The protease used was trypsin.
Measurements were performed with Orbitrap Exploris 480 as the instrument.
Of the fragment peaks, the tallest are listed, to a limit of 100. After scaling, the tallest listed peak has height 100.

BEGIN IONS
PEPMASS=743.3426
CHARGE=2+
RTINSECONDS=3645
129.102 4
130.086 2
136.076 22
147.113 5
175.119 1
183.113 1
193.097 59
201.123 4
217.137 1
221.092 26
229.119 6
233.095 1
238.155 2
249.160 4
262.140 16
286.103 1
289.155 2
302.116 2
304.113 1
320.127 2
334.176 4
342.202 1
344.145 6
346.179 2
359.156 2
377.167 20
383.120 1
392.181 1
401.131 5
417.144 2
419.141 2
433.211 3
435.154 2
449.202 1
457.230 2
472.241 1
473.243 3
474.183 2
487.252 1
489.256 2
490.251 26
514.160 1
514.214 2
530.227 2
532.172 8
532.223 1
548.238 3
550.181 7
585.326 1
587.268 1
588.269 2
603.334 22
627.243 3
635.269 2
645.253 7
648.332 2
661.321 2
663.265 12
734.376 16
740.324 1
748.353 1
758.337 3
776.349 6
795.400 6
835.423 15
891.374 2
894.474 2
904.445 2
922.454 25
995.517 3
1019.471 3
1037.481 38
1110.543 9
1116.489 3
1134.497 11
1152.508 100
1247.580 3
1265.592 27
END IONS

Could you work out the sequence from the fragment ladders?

Precursor m/z = 743.3426, charge = 2+, neutral mass = 1484.671 Da.

y series (read from the C-terminus; start 19.018, water plus a proton):
y1 147.113: +128.095 = K
y2 262.140: +115.027 = D
y3 377.167: +115.027 = D
y4 490.251: +113.084 = L/I
y5 603.334: +113.083 = L/I
y6 734.376: +131.042 = M
y7 835.423: +101.047 = T
y8 922.454: +87.031 = S
y9 1037.481: +115.027 = D
y10 1152.508: +115.027 = D
y11 1265.592: +113.084 = L/I
From the last y ion to the intact peptide (MH+): 220.09 = maybe G + Y; order not shown

We read the b series from the N-terminus, starting from a proton (1.007):
b2 221.092: +220.085 = maybe G + Y; order not shown
b3 334.176: +113.084 = L/I
b4 449.202: +115.026 = D

Reading, N- to C-terminus: <gap 220.085>LDDSTMLLDDK (unresolved stretches are given as masses). Mass does not tell L from I, so L stands for either.

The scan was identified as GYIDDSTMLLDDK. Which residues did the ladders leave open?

220.085 = GY (calculated 220.085)
Peptide mass: 1484.670 Da (calculated).

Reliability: firm, 99%
Labelled peaks:
y(10): 1152.51
a(2): 193.10
y(9): 1037.48
y(11): 1265.59
b(2): 221.09
y(4): 490.25
y(8): 922.45
y(5): 603.33
Y immonium: 136.08
y(3): 377.17
y(2): 262.14
y(6): 734.38
y(7): 835.42
y(10)-H2O: 1134.50
int IDD: 344.15
int ID: 229.12
y(1): 147.11
int ID-CO: 201.12
y(1)-H2O: 129.10
b(3): 334.18
y(9)-H2O: 1019.47
int STML: 433.21
y(11)-H2O: 1247.58
int MLLD: 473.24
int DDST: 419.14
int DSTM: 435.15
int LLDD: 457.23
y(8)-H2O: 904.45
y(1)-NH3: 130.09
int STM-H2O: 302.12
y(3)-H2O: 359.16
int TML: 346.18
int STM: 320.13
int DST-H2O: 286.10
b(4): 449.20
y(5)-H2O: 585.33
y(4)-H2O: 472.24
int LLD: 342.20
int YID: 392.18
int DST: 304.11
int TM: 233.10